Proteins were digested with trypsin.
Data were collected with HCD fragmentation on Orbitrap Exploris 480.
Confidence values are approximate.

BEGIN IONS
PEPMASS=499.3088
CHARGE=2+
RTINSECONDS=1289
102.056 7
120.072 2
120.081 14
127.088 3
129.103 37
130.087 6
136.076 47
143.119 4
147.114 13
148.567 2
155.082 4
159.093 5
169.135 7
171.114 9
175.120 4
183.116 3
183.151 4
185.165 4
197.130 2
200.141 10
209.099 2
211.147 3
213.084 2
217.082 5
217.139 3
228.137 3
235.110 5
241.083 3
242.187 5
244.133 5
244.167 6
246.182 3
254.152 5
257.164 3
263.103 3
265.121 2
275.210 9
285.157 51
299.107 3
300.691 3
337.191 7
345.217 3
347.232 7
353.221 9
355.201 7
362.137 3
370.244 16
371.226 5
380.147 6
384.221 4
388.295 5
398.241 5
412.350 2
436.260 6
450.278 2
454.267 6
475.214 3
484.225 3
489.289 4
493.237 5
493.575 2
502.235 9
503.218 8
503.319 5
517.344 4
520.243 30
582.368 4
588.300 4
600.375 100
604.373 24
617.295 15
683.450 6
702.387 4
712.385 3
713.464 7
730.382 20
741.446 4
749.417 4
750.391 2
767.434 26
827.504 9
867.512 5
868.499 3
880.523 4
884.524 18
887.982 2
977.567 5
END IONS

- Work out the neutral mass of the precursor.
  Computed: 996.603 Da. Method: (m/z − 1.00728) × 2.

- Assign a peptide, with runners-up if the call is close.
  LGNIPGVTVK
Assignment confidence: 99%
Lower-ranked matches: n/a

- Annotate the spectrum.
  y1-H2O = 129.103 | y1-NH3 = 130.087 | a2 = 143.119 | y1 = 147.114 | b2 = 171.114 | y2 = 246.182 | internal PGV = 254.152 | a3 = 257.164 | b3 = 285.157 | y6++ = 300.691 | y3 = 347.232 | internal PGVT = 355.201 | b4 = 398.241 | internal PGVTV = 454.267 | y5 = 503.319 | y6-H2O = 582.368 | y6 = 600.375 | y7 = 713.464 | y8 = 827.504 | y9-NH3 = 867.512 | y9 = 884.524
Further peaks fit a co-eluting peptide: KDFEPLYSELKK, charge 3, m/z 499.61; its peaks: b2 = 244.133 | y2 = 275.210 | y3 = 388.295 | b4 = 520.243 | y5 = 604.373 | b5 = 617.295 | b6 = 730.382 | y6 = 767.434 | y7 = 880.523 | y8 = 977.567